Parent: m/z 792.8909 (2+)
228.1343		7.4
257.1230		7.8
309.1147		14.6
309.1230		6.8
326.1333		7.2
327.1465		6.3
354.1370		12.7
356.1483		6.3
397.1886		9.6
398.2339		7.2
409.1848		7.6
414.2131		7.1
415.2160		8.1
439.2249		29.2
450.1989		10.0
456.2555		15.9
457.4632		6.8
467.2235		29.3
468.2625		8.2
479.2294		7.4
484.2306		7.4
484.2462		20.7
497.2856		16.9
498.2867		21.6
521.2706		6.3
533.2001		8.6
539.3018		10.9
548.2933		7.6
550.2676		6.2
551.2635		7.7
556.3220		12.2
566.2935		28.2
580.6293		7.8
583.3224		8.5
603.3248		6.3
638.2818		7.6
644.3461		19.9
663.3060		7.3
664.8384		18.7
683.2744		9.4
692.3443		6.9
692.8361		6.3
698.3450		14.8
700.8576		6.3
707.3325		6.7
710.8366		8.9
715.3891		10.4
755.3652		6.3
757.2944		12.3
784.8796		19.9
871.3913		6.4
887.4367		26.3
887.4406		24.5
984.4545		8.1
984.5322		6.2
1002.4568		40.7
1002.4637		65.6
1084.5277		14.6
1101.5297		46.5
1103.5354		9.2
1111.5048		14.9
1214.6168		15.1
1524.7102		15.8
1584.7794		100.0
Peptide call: ANANLVDGDAFGGHVK - 0.99
Mods: none
Elemental formula: C68H105N21O23
Matched intensity: 52%
Cleavages seen: 9 of 15
Species: Caulobacter vibrioides
Peptide ends: one end was not made by the enzyme
Order not fixed by the main ion series: A1-A3, G12-K16
Interpreted peaks:
mz,ion
257.12,b3
354.14,b4-NH3
456.26,a5
467.22,b5-NH3
484.25,b5
497.29,y5
551.26,y11^2
566.29,b6-NH3
583.32,b6
644.35,y6
664.84,y13^2
698.35,b7
710.84,b15-H2O^2
715.39,y7
755.37,b8
887.44,y9
984.45,y10-H2O
1002.46,y10
1101.53,y11
1214.62,y12
1584.78,precursor

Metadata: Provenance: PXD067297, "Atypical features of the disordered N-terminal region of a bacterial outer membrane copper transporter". Organism of origin: Caulobacter vibrioides NA1000. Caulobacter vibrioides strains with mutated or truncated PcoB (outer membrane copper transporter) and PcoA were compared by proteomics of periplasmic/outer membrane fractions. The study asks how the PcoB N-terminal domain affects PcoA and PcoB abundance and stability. Experimental condition: strain: NA1000; medium: PYE. The proteins were cleaved with trypsin. MS instrument: timsTOF Pro.